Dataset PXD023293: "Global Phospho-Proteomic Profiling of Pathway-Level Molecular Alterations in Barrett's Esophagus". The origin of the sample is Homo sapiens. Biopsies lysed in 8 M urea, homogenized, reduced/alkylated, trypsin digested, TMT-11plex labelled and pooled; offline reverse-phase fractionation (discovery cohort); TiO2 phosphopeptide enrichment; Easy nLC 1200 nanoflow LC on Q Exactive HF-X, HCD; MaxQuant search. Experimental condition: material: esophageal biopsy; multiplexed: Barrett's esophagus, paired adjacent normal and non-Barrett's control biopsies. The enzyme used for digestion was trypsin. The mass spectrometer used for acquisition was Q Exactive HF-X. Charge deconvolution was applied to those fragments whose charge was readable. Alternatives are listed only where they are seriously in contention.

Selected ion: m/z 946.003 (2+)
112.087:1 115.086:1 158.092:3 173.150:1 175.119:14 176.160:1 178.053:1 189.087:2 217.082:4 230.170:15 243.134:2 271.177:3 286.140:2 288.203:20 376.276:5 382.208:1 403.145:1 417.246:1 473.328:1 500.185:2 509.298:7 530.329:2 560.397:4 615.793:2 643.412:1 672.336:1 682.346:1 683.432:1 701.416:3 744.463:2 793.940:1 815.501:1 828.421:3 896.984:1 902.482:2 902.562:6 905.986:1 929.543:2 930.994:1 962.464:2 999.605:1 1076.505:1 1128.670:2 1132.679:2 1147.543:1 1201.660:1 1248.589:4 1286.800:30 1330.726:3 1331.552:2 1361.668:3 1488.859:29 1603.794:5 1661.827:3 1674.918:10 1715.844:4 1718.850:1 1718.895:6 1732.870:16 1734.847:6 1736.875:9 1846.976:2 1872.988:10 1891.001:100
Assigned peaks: y1 175.119; y2 288.203; y3 417.246; y4 530.329; y5 643.412; y6 744.463; y7 815.501; y8 929.543; y9 1286.800; y10++ 701.416; y11 1488.859; y13 1674.918; y14++ 902.482; b2 217.082; b4 403.145; b7 962.464; b8 1076.505; b9 1147.543; b10 1248.589; b11 1361.668; b13 1603.794; y1-NH3 158.092; y2-NH3 271.177; y12-NH3++ 793.940; b10-H2O++ 615.793; b11-H2O++ 672.336; a2 189.087; prec 1891.001; immonium R-NH3 112.087; intact tag 230.170
Best match: SEADSDK[+229.1629]NATILELR
P(correct): 0.99
Chemical formula: C76[13C]4H136N21[15N]O30
Monoisotopic mass: 1889.9897 Da
Share of listed intensity explained: 70%
Backbone bonds with an ion: 13 of 14
Taxon: Homo sapiens
Residues the ladder does not order: A3-D4